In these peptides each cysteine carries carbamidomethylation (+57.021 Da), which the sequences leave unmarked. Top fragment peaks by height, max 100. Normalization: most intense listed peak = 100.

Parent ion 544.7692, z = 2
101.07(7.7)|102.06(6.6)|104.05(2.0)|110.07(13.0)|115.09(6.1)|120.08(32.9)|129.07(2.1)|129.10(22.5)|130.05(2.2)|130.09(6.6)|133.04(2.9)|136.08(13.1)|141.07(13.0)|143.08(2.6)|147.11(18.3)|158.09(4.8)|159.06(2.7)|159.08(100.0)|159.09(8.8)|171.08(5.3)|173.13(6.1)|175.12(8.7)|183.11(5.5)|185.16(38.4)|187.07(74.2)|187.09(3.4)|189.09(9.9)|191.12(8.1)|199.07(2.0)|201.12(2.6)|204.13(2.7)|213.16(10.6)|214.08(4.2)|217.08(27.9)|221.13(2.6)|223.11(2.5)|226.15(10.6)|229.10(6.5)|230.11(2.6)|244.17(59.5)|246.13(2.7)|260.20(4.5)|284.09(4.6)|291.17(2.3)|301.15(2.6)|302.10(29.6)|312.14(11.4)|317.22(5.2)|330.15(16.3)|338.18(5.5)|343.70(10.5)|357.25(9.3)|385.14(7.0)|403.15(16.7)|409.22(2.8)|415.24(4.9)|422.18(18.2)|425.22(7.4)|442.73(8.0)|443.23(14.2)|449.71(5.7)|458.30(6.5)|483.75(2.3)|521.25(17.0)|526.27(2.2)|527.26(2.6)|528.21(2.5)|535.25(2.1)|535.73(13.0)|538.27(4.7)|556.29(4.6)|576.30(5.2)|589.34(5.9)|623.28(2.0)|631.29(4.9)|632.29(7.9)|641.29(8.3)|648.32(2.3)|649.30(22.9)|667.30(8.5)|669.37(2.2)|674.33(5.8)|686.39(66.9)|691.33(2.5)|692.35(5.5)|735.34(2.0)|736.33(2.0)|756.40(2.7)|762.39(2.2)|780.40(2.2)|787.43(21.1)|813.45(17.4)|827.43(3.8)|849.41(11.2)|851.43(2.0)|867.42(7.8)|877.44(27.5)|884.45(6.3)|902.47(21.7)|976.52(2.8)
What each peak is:
mz,ion
147.11,y1+
244.17,y2+
357.25,y3+
458.30,y4+
589.34,y5+
686.39,y6+
343.70,y6++
787.43,y7+
902.47,y8+
187.07,b2+
302.10,b3+
403.15,b4+
129.10,y1-H2O+
130.09,y1-NH3+
226.15,y2-H2O+
884.45,y8-H2O+
442.73,y8-H2O++
284.09,b3-H2O+
385.14,b4-H2O+
159.08,a2+
189.09,int. DT-CO
199.07,int. DT-H2O
217.08,int. DT
229.10,int. PM
312.14,int. TPM-H2O
330.15,int. TPM
443.23,int. PMTL
104.05,immonium M
Potential peptides:
#1 DADTPMTLPK 99%
Mods: none
Elemental formula: C46H77N11O17S
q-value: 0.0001
Taxon: Macaca mulatta
Measured neutral mass: 1087.524 Da
Residues the ladder does not order: D1-A2
Further peaks fit a co-eluting peptide: NRPTSISWDGLDSGK, 3+, precursor 544.94. Ions: y2+ 204.13, y3+ 291.17, b5+ 556.29, y6+ 576.30, y7+ 691.33, b7+ 756.40

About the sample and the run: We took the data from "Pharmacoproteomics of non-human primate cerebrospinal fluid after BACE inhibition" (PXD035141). Source species: Macaca mulatta. The sample: material: cerebrospinal fluid. The protease used was trypsin. MS instrument: Q Exactive | fragmentation: HCD.